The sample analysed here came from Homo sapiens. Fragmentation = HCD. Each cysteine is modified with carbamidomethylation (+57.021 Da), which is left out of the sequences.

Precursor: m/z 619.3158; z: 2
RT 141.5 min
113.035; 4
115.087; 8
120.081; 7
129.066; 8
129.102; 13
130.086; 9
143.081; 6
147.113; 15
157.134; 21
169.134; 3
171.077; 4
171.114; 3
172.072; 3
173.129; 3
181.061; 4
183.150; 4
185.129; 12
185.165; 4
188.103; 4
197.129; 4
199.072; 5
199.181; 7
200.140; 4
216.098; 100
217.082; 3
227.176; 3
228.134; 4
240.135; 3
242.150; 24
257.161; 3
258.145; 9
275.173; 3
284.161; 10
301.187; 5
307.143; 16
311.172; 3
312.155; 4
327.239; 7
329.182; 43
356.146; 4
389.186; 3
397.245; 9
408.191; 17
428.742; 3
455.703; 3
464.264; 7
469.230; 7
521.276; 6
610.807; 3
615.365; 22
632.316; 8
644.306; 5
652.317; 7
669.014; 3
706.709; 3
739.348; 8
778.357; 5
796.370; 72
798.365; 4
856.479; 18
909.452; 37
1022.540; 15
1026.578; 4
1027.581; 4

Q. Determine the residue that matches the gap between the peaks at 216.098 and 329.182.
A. The match is leucine or isoleucine (L/I): gap 113.084, residue mass 113.084.

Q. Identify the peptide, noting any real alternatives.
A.
1. TNLLGSMLTCK (0.99)

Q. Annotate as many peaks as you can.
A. 129.102 (y1-H2O), 130.086 (y1-NH3), 147.113 (y1), 171.114 (int(LG)), 188.103 (a2), 199.072 (b2-NH3), 199.181 (int(LL-CO)), 200.140 (int(NL-CO)), 216.098 (b2), 227.176 (int(LL)), 228.134 (int(NL)), 240.135 (int(LGS-H2O)), 258.145 (int(LGS)), 301.187 (a3), 307.143 (y2), 311.172 (b3-H2O), 312.155 (b3-NH3), 329.182 (b3), 389.186 (int(LGSM)), 408.191 (y3), 521.276 (y4), 610.807 (prec-NH3++), 652.317 (y5), 739.348 (y6), 778.357 (y7-H2O), 796.370 (y7), 909.452 (y8), 1022.540 (y9)